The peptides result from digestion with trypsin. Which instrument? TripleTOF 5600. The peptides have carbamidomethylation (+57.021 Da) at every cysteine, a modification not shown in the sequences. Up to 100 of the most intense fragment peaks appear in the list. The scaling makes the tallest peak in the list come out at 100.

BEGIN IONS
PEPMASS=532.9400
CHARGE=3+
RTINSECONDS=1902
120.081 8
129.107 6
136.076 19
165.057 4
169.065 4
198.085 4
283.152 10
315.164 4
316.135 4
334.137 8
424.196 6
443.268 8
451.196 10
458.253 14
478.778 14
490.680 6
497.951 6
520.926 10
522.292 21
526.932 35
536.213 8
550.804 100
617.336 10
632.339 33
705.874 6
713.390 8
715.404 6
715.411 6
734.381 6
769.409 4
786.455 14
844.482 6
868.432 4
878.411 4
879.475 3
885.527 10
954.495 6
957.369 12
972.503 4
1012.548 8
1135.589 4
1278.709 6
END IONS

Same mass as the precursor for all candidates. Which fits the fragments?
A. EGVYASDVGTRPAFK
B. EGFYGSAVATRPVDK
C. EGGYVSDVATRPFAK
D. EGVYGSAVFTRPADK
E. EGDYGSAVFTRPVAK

Choice B (EGFYGSAVATRPVDK). The b and y ions that match come to 2 for A, 12 for B, 2 for C, 2 for D and 2 for E.

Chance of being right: 0.99
Fragment ions: 550.80: y(11)++, 526.93: prec-H2O+++, 632.34: y(12)++, 522.29: y(10)++, 136.08: immonium Y, 458.25: y(4), 478.78: y(9)++, 786.46: y(7), 885.53: y(8), 334.14: b(3), 536.21: b(5)-H2O, 120.08: immonium F, 443.27: y(8)++, 705.87: y(13)++, 715.41: y(6), 734.38: y(14)++, 315.16: int GSAV, 316.14: b(3)-H2O, 769.41: y(7)-NH3